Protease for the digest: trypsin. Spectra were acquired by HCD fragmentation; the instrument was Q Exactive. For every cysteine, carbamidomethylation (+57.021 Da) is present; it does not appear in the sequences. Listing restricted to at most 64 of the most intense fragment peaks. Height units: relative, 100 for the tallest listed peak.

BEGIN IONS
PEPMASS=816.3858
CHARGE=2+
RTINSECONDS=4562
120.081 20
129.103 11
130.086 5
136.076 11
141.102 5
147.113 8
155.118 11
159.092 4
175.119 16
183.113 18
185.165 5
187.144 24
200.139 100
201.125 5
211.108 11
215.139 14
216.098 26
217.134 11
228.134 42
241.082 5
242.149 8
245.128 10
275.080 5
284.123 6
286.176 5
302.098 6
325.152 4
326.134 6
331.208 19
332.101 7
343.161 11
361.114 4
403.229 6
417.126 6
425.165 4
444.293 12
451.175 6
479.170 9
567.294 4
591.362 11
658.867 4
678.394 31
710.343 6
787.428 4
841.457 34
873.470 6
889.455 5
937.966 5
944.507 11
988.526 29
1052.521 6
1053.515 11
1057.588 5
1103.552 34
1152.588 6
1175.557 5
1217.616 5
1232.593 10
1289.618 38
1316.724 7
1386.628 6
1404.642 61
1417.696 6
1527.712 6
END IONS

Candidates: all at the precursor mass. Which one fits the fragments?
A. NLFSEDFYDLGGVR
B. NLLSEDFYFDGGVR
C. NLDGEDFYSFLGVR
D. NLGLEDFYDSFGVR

Answer: C

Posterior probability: 0.99
Fragment annotation:
imm(F) 120.08
imm(Y) 136.08
y1 175.12
a2 200.14
b2-NH3 211.11
b2 228.13
internal DGE 302.10
b3-H2O 325.15
b3-NH3 326.13
y3 331.21
b3 343.16
internal DGED 417.13
y4 444.29
y5 591.36
y6 678.39
y7 841.46
y8 988.53
y9 1103.55
y10 1232.59
y11 1289.62
y12-H2O 1386.63
y12 1404.64